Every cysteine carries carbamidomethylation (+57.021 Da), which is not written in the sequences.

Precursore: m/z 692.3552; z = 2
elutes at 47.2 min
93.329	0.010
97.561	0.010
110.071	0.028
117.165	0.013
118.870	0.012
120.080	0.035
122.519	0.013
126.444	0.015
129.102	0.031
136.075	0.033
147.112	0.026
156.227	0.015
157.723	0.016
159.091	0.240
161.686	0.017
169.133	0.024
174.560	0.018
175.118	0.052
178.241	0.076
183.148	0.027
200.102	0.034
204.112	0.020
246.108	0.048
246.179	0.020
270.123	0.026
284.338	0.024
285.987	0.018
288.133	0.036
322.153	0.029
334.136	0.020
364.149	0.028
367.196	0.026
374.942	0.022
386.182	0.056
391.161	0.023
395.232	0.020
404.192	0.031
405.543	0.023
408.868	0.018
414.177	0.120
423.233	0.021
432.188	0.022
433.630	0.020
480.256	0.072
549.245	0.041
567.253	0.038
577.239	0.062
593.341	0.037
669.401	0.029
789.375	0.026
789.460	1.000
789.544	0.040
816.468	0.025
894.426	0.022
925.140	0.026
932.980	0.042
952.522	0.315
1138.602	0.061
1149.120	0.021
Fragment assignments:
ion	m/z
y1 +R	175.118
y3 +TF	423.233
y4 +G	480.256
y5 +I	593.341
y7 +PV	789.460
y7 2+	395.232
y8 +Y	952.522
y9 +W	1138.602
b3 +SGT	246.108
b4 +W	432.188
b4-H2O	414.177
b5-H2O	577.239
a4	404.192
internal TW-H2O	270.123
internal TW	288.133
imm(F)	120.080
imm(Y)	136.075
imm(W)	159.091
Call: SGTWYPVIGTFR
Match probability: 0.99
Modifications: none
Calculated monoisotopic mass: 1382.6983 Da
Neutral mass: 1382.696 Da
Cleavage: one end was not made by the enzyme

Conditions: Biological source: Prevotella intermedia ATCC 25611 = DSM 20706. The protease used was trypsin. Setup: Orbitrap Fusion Lumos, HCD.